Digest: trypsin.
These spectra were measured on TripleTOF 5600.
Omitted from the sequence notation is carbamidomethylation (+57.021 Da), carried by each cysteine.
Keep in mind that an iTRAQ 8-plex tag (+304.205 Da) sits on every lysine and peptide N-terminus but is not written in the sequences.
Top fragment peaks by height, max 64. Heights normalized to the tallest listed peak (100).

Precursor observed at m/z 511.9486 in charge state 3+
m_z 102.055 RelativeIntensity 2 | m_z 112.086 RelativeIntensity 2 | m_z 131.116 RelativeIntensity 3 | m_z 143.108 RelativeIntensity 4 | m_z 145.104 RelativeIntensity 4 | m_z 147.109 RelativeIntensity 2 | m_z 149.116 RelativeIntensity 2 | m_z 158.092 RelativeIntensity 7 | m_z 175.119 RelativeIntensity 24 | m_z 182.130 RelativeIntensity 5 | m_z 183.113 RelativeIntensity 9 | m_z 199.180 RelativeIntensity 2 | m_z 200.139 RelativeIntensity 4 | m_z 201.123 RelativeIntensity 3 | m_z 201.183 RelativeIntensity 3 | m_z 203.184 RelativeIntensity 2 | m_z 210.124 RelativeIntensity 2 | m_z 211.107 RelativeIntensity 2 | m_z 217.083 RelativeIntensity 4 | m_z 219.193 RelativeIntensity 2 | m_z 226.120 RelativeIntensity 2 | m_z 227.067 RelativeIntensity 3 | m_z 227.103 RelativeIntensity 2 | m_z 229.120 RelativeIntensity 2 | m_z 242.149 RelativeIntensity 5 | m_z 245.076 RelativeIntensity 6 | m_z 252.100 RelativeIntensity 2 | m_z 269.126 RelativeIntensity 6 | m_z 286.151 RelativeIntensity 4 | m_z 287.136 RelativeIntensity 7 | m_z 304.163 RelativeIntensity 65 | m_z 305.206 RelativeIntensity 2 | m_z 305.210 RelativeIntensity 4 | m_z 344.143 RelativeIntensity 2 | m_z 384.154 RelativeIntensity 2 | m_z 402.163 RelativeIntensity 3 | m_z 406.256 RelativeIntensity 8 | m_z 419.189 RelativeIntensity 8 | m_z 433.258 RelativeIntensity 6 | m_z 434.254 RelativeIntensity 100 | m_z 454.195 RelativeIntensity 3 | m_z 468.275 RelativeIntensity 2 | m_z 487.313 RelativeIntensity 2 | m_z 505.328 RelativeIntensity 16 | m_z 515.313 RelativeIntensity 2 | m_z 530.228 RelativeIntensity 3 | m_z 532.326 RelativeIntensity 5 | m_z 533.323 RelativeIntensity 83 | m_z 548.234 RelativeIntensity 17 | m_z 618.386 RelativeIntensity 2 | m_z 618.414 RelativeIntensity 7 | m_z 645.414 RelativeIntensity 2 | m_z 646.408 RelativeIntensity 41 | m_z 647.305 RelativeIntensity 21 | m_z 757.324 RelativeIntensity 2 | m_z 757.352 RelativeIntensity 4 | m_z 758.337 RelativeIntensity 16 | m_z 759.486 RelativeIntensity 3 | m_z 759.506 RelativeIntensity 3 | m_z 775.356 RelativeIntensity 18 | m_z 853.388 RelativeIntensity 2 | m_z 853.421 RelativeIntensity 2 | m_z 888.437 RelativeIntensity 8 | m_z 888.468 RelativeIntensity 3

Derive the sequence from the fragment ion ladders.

Precursor record: m/z 511.9486 | charge 3+ | neutral mass 1532.824 Da.

Series: y; read from: C-terminus; start: water plus a proton (19.018):
y1 175.119: +156.101 = R
y2 304.163: +129.044 = E
y3 419.189: +115.026 = D
y4 548.234: +129.045 = E
y5 647.305: +99.071 = V
y6 775.356: +128.051 = Q
y7 888.437: +113.081 = L/I
Final y -> MH+: 645.39 = residues not identified by this step

Here is the b series, read from the N-terminus and starting from a proton (1.007):
b1 434.254: +433.247 = E with the terminal +304.21
b2 533.323: +99.069 = V
b3 646.408: +113.085 = L/I
b4 759.486: +113.078 = L/I

Calculated mass 1532.835 Da; matched peptide EVLLQVEDER. The masses do not tell L from I, so that choice is not read from the ladders.

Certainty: 99%
Assigned peaks: 434.254 b1, 533.323 b2, 304.163 y2, 646.408 b3, 175.119 y1, 647.305 y5, 775.356 y6, 548.234 y4, 758.337 y6-NH3, 505.328 a2, 888.437 y7, 419.189 y3, 406.256 a1, 287.136 y2-NH3, 158.092 y1-NH3, 618.414 a3, 245.076 int(ED), 242.149 int(LQ), 305.210 cleaved tag, 757.352 y6-H2O, 217.083 int(ED-CO), 286.151 y2-H2O, 759.486 b4, 227.067 int(ED-H2O), 530.228 y4-H2O, 201.123 int(VE-CO), 402.163 y3-NH3, 211.107 int(VE-H2O), 515.313 b2-H2O, 344.143 int(VED), 229.120 int(VE), 102.055 imm. E, 112.086 imm. R-NH3